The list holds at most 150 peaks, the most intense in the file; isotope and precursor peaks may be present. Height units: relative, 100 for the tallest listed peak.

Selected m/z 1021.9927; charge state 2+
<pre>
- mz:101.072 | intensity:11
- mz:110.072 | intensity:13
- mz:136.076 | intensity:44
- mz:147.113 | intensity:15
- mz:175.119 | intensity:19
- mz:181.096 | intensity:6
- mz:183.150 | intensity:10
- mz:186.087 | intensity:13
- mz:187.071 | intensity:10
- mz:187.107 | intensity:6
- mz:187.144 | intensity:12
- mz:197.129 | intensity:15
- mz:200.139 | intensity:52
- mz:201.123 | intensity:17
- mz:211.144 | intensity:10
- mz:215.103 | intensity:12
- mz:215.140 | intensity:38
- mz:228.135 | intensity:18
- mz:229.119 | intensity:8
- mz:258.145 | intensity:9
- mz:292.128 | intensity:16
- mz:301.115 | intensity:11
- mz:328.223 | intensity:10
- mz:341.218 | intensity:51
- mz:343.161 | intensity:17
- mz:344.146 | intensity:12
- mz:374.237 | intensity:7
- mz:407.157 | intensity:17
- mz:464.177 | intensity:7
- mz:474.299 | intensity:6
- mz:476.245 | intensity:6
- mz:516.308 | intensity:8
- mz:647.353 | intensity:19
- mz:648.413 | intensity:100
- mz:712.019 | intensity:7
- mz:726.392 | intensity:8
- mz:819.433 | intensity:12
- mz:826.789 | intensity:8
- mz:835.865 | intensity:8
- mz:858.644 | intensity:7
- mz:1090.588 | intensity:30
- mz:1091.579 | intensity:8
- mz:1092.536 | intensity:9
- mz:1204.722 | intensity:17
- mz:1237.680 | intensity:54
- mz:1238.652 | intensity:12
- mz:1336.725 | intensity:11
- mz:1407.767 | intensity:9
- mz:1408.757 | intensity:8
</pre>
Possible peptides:
1. GGADDGYAVFSALTAMAAVQK | 99%
Modifications: none
Calculated monoisotopic mass: 2041.9779 Da
Protein: Peptidase M20/M25/M40, putative (Tb06.28F21.350, Q581E8)
Location: 129-149
Marked peaks:
| m/z | ion |
|---|---|
| 101.07 | imm(Q) |
| 136.08 | imm(Y) |
| 147.11 | y1 |
| 186.09 | b3 |
| 258.15 | y2-NH3 |
| 292.13 | internal GYA |
| 301.12 | b4 |
| 374.24 | y3 |
| 407.16 | internal DGYA |
| 516.31 | y5 |
| 647.35 | y6 |
| 819.43 | y8 |
| 1090.59 | y11 |
| 1336.73 | y13 |
| 1407.77 | y14 |

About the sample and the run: Sample source (organism): Trypanosoma brucei. Recorded for this sample: material: cells; time: bloodstream form. The digest was prepared with trypsin. The data come from Q Exactive. Note that fragments of known charge are reported as if singly charged.